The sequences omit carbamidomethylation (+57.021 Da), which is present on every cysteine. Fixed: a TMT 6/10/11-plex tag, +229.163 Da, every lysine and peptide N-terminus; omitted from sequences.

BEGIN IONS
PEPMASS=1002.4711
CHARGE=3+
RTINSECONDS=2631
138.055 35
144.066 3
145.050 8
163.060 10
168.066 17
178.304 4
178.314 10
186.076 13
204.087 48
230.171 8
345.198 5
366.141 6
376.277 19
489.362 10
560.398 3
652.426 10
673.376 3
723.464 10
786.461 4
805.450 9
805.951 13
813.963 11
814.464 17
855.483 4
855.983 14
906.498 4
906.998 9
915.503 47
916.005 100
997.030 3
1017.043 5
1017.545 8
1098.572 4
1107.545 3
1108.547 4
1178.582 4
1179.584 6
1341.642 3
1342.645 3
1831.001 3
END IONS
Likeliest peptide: DANTSSVAYIK plus an N-glycan near 1378 Da; its composition is open (90%)
Peak labels: 376.277 [y1], 489.362 [y2], 652.426 [y3], 723.464 [y4], 345.198 [b1], 138.055 [ox HexNAc fragment], 144.066 [ox HexNAc fragment], 168.066 [ox HexNAc-2H2O], 186.076 [ox HexNAc-H2O], 204.087 [ox HexNAc], 366.141 [ox HexHexNAc], 813.963 [Y0^2], 915.503 [Y1^2], 1017.043 [Y2^2], 230.171 [cleaved tag], 814.464 [Y0^2 iso1], 916.005 [Y1^2 iso1], 1017.545 [Y2^2 iso1]

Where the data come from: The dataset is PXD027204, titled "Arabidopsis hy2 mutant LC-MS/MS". Material from Arabidopsis thaliana was analysed. The sample: strain: Col-4; material: seedlings; genotype: wild type; medium: half-strength Murashige and Skoog, 1% sucrose, agar; fraction: 5. Digestion: trypsin. For these measurements the instrument was Orbitrap Fusion Lumos and fragmentation was done by HCD.